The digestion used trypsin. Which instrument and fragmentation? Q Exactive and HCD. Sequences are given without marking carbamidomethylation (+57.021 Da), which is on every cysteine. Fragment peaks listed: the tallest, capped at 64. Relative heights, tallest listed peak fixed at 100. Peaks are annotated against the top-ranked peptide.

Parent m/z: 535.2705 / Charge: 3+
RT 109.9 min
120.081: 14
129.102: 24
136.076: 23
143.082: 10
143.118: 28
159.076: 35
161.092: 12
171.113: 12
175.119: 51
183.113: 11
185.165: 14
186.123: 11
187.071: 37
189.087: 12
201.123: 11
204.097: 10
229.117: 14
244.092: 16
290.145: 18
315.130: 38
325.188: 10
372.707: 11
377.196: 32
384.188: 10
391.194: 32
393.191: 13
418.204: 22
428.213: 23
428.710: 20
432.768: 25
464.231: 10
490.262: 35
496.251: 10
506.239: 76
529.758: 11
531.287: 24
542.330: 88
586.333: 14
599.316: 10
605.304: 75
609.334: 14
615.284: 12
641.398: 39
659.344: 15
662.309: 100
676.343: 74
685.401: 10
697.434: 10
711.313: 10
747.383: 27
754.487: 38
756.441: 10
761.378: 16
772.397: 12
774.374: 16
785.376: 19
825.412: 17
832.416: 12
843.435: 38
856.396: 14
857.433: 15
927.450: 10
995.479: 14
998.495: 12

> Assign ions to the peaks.
- y1 +R, 175.119
- y2 +D, 290.145
- y3 +T, 391.194
- y4 +V, 490.262
- y6 +GD, 662.309
- y7 +V, 761.378
- y8 +A, 832.416
- y9 +Y, 995.479
- b2 +TS, 189.087
- b5 +VAH, 496.251
- b6 +I, 609.334
- b7 +Y, 772.397
- b8 +A, 843.435
- a2, 161.092
- Y immonium, 136.076

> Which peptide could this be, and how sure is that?
TSVAHIYAVGDVTDR
Confidence: 90%
Further peaks fit a co-eluting peptide: DAQLVPNLAK, charge 2, m/z 534.81; its peaks: b2 187.071, b3 315.130, b4 428.213, y5 542.330, y6 641.398, y7 754.487